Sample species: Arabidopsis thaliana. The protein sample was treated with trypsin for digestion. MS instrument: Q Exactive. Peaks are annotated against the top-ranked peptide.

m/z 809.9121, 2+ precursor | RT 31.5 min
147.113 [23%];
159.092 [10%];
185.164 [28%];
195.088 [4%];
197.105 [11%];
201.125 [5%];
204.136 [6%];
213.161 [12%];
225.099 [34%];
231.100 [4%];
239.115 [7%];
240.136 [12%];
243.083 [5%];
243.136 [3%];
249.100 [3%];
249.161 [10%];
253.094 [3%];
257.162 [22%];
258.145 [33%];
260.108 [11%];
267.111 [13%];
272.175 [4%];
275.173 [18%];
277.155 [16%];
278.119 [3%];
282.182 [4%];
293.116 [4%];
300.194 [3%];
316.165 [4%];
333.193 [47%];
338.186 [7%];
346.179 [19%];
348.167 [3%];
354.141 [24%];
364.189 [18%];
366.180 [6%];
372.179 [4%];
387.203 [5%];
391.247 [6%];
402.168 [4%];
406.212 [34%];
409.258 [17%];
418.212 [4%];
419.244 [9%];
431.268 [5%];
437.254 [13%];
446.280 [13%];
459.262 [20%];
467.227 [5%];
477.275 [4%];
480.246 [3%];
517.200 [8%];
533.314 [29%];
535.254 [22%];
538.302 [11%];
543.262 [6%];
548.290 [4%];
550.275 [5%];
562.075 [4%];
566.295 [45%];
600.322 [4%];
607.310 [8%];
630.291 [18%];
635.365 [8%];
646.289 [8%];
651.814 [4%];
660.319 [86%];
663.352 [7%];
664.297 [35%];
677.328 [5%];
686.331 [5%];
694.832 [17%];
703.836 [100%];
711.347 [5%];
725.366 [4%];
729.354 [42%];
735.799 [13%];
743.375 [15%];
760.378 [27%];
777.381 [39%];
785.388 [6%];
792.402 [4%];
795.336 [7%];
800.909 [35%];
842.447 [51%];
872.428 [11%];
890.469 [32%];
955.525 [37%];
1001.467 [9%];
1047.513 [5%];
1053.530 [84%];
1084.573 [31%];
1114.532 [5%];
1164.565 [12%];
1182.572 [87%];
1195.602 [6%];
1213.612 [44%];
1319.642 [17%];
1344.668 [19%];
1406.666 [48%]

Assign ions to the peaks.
{"y1": 147.113, "y2": 275.173, "y3": 406.212, "y4": 535.254, "y5": 664.297, "y6": 777.381, "y7": 890.469, "y8": 1053.530, "y9": 1182.572, "y10": 1319.642, "y10++": 660.319, "y11": 1406.666, "y11++": 703.836, "y12++": 760.378, "b2": 213.161, "b3": 300.194, "b4": 437.254, "b5": 566.295, "b6": 729.354, "b7": 842.447, "b8": 955.525, "b9": 1084.573, "b10": 1213.612, "b10++": 607.310, "b11": 1344.668, "y2-H2O": 257.162, "y2-NH3": 258.145, "y5-H2O": 646.289, "y9-H2O": 1164.565, "y10-NH3++": 651.814, "y11-H2O++": 694.832, "b3-H2O": 282.182, "b4-H2O": 419.244, "b5-H2O": 548.290, "b6-H2O": 711.347, "b10-H2O": 1195.602, "a2": 185.164, "a4": 409.258, "a5": 538.302, "parent-H2O++": 800.909, "SH-CO internal": 197.105, "LS internal": 201.125, "SH internal": 225.099, "HE-CO internal": 239.115, "IE internal": 243.136, "HE-H2O internal": 249.100, "YL-CO internal": 249.161, "MQ internal": 260.108, "HE internal": 267.111, "YL internal": 277.155, "EY internal": 293.116, "LSH internal": 338.186, "SHE internal": 354.141, "IEE internal": 372.179, "LSHE internal": 467.227}

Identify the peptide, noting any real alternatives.
* VLSHEYLIEEMQK - 99%

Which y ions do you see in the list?
y1, y2, y3, y4, y5, y6, y7, y8, y9, y10, y11 and y12.

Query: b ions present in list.
b2, b3, b4, b5, b6, b7, b8, b9, b10 and b11.